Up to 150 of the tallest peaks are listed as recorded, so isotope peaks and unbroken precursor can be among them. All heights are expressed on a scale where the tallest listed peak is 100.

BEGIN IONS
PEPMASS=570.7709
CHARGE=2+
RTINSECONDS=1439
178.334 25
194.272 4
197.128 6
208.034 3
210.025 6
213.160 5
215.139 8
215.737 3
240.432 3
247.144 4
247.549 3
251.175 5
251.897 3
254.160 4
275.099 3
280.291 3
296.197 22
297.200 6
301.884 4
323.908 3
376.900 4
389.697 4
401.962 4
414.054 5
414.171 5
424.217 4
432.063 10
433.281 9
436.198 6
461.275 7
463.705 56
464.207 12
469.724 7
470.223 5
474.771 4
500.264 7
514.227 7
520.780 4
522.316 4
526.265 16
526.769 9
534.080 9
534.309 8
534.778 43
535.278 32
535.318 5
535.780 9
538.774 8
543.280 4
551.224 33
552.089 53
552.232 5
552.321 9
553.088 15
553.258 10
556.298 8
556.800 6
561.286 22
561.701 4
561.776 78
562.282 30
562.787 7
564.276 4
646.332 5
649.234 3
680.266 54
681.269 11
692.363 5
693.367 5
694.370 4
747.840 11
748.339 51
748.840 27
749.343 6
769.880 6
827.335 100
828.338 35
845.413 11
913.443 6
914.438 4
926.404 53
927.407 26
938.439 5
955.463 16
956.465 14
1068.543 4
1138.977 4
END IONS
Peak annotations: 436.198 (y3); 551.224 (y4); 680.266 (y5); 827.335 (y6); 414.171 (y6²⁺); 926.404 (y7); 463.705 (y7²⁺); 514.227 (y8²⁺); 215.139 (b2); 461.275 (b4); 197.128 (b2-H2O); 296.197 (b3-H2O); 433.281 (a4); 538.774 (precursor-CH4SO²⁺); 247.144 (internal-VF); 297.200 (b3-H2O 13C); 464.207 (y7²⁺ 13C); 552.232 (y4 13C); 681.269 (y5 13C); 828.338 (y6 13C); 927.407 (y7 13C)
Suggested sequence: LTVFEDNM(+15.99)R, confident, 99%
PTMs: oxidation on M8 | Elemental formula: C48H77N13O17S | Precursor error: -0.8 ppm | Cleavages seen: 6 of 8 | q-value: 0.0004 | Precursor neutral mass: 1139.527 Da

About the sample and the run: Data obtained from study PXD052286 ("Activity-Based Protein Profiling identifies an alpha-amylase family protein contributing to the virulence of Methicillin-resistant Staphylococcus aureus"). Taxon: Staphylococcus aureus. Sample details: strain: USA300 JE2; material: cells; medium: tryptic soy agar with 100 mM MgCl2; time: 24 h growth; extract: streptavidin enrichment of probe-labelled proteins. Cleaved with trypsin. Spectra were acquired by CID fragmentation; the instrument was LTQ Orbitrap.